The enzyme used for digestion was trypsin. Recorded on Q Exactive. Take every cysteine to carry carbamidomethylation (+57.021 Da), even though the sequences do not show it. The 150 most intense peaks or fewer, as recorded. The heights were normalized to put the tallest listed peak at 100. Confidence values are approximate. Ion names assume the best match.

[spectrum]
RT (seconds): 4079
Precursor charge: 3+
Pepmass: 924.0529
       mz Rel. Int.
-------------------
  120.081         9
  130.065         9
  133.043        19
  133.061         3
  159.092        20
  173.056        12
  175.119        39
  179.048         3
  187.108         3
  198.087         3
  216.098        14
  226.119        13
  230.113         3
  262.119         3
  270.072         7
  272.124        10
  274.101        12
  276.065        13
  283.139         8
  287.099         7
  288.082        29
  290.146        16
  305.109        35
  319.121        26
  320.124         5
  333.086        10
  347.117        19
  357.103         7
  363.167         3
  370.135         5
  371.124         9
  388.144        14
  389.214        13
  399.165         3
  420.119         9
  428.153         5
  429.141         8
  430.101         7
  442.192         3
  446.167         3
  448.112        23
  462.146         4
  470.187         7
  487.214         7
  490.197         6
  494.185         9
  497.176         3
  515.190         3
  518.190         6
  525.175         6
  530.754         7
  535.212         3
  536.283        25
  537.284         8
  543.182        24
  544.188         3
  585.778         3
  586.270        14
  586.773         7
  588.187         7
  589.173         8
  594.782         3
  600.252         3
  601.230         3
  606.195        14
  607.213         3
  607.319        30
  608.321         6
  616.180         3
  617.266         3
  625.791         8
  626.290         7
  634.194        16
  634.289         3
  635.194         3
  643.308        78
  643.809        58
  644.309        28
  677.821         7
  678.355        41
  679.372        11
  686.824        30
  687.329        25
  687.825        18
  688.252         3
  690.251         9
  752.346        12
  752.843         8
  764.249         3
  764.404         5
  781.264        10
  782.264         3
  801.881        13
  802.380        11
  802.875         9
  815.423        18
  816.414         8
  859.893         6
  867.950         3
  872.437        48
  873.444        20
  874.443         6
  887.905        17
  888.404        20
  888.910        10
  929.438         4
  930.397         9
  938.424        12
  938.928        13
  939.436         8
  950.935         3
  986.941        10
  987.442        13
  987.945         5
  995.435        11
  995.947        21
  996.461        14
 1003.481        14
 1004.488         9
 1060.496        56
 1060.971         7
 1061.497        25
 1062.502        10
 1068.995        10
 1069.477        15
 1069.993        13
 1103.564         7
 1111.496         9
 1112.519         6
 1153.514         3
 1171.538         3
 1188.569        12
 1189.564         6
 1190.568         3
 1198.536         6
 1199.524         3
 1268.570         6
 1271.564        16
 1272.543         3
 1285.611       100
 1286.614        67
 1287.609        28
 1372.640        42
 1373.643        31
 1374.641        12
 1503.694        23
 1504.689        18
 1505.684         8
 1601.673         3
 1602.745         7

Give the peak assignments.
[(120.08, "F immonium"), (133.04, "C(cam) immonium"), (159.09, "W immonium"), (173.06, "b2+"), (175.12, "y1+"), (198.09, "NT-H2O internal"), (216.10, "NT internal"), (226.12, "PQ internal"), (262.12, "FN internal"), (270.07, "b3-H2O+"), (272.12, "GDV internal"), (274.10, "TGD internal"), (276.07, "DC internal"), (283.14, "PQG internal"), (288.08, "b3+"), (290.15, "y2+"), (319.12, "CW-CO internal"), (320.12, "CW-CO internal 13C"), (333.09, "GDC internal"), (347.12, "CW internal"), (363.17, "FNT internal"), (388.14, "NTGD internal"), (389.21, "y3+"), (420.12, "a4+"), (430.10, "b4-H2O+"), (448.11, "b4+"), (462.15, "DCW internal"), (494.19, "CWF internal"), (530.75, "y10++"), (536.28, "y4+"), (537.28, "y4+ 13C"), (585.78, "y11-H2O++"), (586.27, "y11-NH3++"), (586.77, "y11-NH3++ 13C"), (594.78, "y11++"), (606.20, "a5+"), (607.32, "y5+"), (608.32, "y5+ 13C"), (616.18, "b5-H2O+"), (634.19, "b5+"), (635.19, "b5+ 13C"), (643.31, "y12++"), (643.81, "y12++ 13C"), (644.31, "y12++ 13C2"), (677.82, "y13-H2O++"), (678.36, "y6+"), (686.82, "y13++"), (687.33, "y13++ 13C"), (687.83, "y13++ 13C2"), (752.35, "y14++"), (752.84, "y14++ 13C"), (781.26, "b6+"), (782.26, "b6+ 13C"), (801.88, "y15++"), (802.38, "y15++ 13C"), (802.88, "y15++ 13C2"), (815.42, "y7+"), (816.41, "y7+ 13C"), (872.44, "y8+"), (873.44, "y8+ 13C"), (874.44, "y8+ 13C2"), (887.91, "y17++"), (888.40, "y17++ 13C"), (888.91, "y17++ 13C2"), (938.42, "y18++"), (938.93, "y18++ 13C"), (939.44, "y18++ 13C2"), (986.94, "y19-NH3++"), (987.44, "y19-NH3++ 13C"), (987.95, "y19-NH3++ 13C2"), (1003.48, "y9+"), (1004.49, "y9+ 13C"), (1060.50, "y10+"), (1061.50, "y10+ 13C"), (1062.50, "y10+ 13C2"), (1153.51, "y21-NH3++"), (1171.54, "y11-NH3+"), (1188.57, "y11+"), (1189.56, "y11+ 13C"), (1190.57, "y11+ 13C2"), (1285.61, "y12+"), (1286.61, "y12+ 13C"), (1287.61, "y12+ 13C2"), (1372.64, "y13+"), (1373.64, "y13+ 13C"), (1374.64, "y13+ 13C2"), (1503.69, "y14+"), (1504.69, "y14+ 13C"), (1505.68, "y14+ 13C2"), (1602.75, "y15+")]

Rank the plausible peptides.
DGDCWFNTGDVMSPQGMGHAAFVDR
Estimated confidence: 99%

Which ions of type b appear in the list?
b2, b3, b4, b5 and b6.

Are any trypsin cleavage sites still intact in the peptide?
Missed cleavages: none.